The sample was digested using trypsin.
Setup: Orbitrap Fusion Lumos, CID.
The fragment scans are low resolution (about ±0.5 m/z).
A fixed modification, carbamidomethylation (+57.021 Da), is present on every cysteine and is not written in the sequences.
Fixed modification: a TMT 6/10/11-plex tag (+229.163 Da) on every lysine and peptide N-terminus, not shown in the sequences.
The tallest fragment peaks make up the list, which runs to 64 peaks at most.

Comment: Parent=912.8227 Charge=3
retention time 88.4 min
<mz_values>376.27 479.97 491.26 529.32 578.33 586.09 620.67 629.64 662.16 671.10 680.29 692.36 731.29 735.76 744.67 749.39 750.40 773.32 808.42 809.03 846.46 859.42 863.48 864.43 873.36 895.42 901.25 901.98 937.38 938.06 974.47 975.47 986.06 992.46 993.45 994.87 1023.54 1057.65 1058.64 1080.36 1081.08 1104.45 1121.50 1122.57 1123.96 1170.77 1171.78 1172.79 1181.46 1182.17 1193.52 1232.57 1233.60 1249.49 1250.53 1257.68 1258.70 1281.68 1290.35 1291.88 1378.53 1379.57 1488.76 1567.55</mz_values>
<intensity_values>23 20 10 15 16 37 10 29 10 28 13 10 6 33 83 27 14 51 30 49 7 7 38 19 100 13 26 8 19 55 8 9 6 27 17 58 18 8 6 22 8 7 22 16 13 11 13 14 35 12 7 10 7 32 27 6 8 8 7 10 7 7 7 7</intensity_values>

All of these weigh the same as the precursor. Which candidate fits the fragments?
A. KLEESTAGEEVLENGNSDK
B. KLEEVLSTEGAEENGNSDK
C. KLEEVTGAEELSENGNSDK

B = KLEEVLSTEGAEENGNSDK. How many b and y ions does each candidate match? 16 for A, 28 for B and 18 for C.

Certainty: 99%
Peak labels:
- y1, 376.27
- y2, 491.26
- y3, 578.33
- y4, 692.36
- y5, 749.39
- y6, 863.48
- y7, 992.46
- y8, 1121.50
- y10, 1249.49
- y11, 1378.53
- b4++, 479.97
- b5, 1057.65
- b5++, 529.32
- b6, 1170.77
- b6++, 586.09
- b7, 1257.68
- b7++, 629.64
- b9++, 744.67
- b10++, 773.32
- b11++, 808.42
- b12++, 873.36
- b13++, 937.38
- b14++, 994.87
- b15++, 1023.54
- b16++, 1080.36
- b17++, 1123.96
- b18++, 1181.46
- y6-NH3, 846.46
- y7-H2O, 974.47
- y7-NH3, 975.47
- y8-NH3, 1104.45
- y10-NH3, 1232.57
- y5 isotope, 750.40
- y6 isotope, 864.43
- y7 isotope, 993.45
- b5 isotope, 1058.64
- y8 isotope, 1122.57
- y10-NH3 isotope, 1233.60
- y10 isotope, 1250.53
- y11 isotope, 1379.57